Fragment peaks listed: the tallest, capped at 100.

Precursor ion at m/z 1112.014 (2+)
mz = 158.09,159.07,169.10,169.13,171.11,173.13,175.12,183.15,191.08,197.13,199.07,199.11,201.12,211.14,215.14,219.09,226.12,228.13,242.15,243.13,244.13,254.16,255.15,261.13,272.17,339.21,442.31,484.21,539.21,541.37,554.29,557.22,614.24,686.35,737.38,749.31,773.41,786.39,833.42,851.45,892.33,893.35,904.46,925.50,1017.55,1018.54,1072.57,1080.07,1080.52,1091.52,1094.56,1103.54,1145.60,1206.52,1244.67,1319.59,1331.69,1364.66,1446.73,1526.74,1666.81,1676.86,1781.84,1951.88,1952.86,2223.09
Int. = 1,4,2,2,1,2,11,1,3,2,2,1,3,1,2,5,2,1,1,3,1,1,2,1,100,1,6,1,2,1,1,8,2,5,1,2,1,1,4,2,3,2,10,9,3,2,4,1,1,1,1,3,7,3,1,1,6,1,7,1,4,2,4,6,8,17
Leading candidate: TN[Ammonia-loss]DKDGYDSVQIAFGEIDPR 0.75; or none of these 0.25
Precursor neutral mass: 2222.013 Da
Peak assignments: 175.12: y1, 272.17: y2, 686.35: y6, 833.42: y7, 904.46: y8, 1017.55: y9, 1145.60: y10, 1244.67: y11, 1331.69: y12, 1446.73: y13, 1666.81: y15, 1781.84: y16, 199.07: b2, 557.22: b5, 614.24: b6, 892.33: b8, 1319.59: b12, 1951.88: b18, 158.09: y1-NH3, 254.16: y2-H2O, 255.15: y2-NH3, 539.21: b5-H2O, 215.14: internal EI-CO, 228.13: internal VQ, 242.15: internal QI, 243.13: internal EI, 244.13: internal DK

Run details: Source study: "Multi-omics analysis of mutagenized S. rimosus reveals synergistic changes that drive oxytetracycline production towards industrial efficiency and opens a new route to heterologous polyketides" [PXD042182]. The sample derives from Streptomyces rimosus subsp. rimosus. Experimental condition: material: cells. Digestion was done with trypsin. Run on Q Exactive HF. Fragment m/z values are singly charged equivalents where a charge could be assigned, and as recorded otherwise.